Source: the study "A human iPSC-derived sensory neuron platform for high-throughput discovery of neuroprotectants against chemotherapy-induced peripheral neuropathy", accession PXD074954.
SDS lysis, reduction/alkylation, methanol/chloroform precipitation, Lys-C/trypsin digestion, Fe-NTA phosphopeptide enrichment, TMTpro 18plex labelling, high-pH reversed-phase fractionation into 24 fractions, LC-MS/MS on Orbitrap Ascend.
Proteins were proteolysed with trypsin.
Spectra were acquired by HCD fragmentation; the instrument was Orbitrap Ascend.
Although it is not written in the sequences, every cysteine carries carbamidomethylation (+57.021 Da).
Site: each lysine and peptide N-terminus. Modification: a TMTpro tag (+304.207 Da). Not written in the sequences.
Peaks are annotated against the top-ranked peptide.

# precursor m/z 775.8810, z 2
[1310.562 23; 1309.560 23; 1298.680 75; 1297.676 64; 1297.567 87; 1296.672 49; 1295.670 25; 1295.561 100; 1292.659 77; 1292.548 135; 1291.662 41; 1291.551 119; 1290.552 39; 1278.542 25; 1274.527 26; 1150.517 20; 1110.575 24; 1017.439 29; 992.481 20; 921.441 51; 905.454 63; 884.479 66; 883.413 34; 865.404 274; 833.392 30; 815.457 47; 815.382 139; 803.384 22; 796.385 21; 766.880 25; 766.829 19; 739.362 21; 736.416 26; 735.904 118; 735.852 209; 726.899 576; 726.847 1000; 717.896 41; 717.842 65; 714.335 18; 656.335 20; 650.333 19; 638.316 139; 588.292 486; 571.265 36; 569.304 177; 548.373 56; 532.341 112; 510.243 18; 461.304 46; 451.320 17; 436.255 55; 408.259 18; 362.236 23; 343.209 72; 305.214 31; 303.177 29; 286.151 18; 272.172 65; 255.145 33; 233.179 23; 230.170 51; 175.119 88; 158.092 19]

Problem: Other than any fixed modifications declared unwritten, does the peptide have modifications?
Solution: Yes, the following: phosphorylation on S7.

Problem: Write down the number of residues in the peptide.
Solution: Length: 12 residues.

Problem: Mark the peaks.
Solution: {"175.119": "y1 +R", "272.172": "y2 +P", "343.209": "y3 +A", "569.304": "y5 +PE", "362.236": "b1 +G", "461.304": "b2 +V", "532.341": "b3 +A", "815.457": "b6 +PAD", "158.092": "y1-NH3", "255.145": "y2-NH3", "921.441": "y9-H3PO4", "992.481": "y10-H3PO4", "884.479": "b7-H3PO4", "1110.575": "b9-H3PO4", "726.899": "precursor-H3PO4(2+)", "766.880": "precursor-H2O(2+)", "305.214": "tag ion"}

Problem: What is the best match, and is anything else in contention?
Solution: GVAPADS(ph)PEAPR - 99%

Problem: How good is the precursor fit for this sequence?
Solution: The calculated value is m/z 775.8804, and the resulting error is +0.8 ppm.

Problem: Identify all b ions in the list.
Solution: b1, b2, b3 and b6.